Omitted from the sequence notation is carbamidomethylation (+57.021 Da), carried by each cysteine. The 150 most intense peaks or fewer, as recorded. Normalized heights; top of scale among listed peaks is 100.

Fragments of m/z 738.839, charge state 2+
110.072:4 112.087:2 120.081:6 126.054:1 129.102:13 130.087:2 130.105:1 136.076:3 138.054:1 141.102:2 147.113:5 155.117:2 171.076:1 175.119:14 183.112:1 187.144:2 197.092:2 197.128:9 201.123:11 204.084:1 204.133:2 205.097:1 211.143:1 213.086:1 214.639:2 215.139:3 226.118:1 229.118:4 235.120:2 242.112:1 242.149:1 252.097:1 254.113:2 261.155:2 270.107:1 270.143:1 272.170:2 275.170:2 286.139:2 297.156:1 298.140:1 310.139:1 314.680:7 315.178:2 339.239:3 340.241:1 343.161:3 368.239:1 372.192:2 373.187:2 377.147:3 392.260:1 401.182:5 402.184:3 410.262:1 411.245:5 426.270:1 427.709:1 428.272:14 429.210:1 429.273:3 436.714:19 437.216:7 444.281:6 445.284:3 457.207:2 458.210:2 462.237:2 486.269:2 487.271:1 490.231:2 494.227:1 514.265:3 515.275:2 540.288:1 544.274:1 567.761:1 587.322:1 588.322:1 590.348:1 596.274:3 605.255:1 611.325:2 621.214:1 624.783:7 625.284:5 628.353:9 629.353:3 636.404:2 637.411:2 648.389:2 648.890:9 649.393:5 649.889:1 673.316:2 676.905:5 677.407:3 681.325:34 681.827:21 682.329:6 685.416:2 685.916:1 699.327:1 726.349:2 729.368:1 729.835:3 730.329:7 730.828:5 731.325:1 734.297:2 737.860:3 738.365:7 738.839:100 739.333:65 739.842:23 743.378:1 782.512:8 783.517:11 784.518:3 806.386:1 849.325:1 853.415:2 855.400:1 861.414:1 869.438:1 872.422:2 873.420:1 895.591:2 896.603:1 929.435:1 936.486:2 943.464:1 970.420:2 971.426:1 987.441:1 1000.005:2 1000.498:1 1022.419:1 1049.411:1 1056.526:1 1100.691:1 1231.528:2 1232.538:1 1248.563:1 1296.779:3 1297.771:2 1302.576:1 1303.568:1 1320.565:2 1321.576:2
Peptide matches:
#1 DLGGFDEDAEPRR 0.99
Modifications: none
Theoretical neutral mass: 1475.6641 Da
Intensity explained: 51%
Backbone bonds with an ion: 10 of 12
Species: Homo sapiens
Measured neutral mass: 1475.663 Da
Peak identities: 112.087 (Imm-R-17), 120.081 (Imm-F), 175.119 (y1), 201.123 (a2), 205.097 (internal GF), 229.118 (b2), 286.139 (b3), 298.140 (internal AEP), 343.161 (b4), 372.192 (y6^2), 377.147 (internal GGFD), 410.262 (y3-18), 411.245 (y3-17), 427.709 (y7-18^2), 428.272 (y3), 429.273 (y3 isotope), 436.714 (y7^2), 437.216 (y7^2 isotope), 462.237 (a5), 490.231 (b5), 494.227 (y8^2), 540.288 (y4-17), 567.761 (y9^2), 596.274 (y10^2), 605.255 (b6), 611.325 (y5-17), 624.783 (y11^2), 625.284 (y11^2 isotope), 628.353 (y5), 629.353 (y5 isotope), 681.325 (y12^2), 681.827 (y12^2 isotope), 682.329 (y12^2 2nd isotope), 726.349 (y6-17), 729.835 (precursor-18^2), 730.329 (precursor-17^2), 730.828 (precursor-17^2 isotope), 731.325 (precursor-17^2 2nd isotope), 734.297 (b7), 738.839 (precursor^2), 743.378 (y6), 849.325 (b8), 855.400 (y7-17), 872.422 (y7), 873.420 (y7 isotope), 970.420 (y8-17), 971.426 (y8-17 isotope), 987.441 (y8), 1049.411 (b10), 1231.528 (y11-17), 1232.538 (y11-17 isotope), 1248.563 (y11)

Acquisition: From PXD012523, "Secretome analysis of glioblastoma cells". Derived from Homo sapiens. Sample conditions: strain: LN308 glioblastoma cell line; material: conditioned medium (secretome); medium: serum-free DMEM; extract: ethanol-precipitated proteins, tryptic digest. The proteins had been digested by trypsin. Which instrument and fragmentation? Q Exactive and HCD.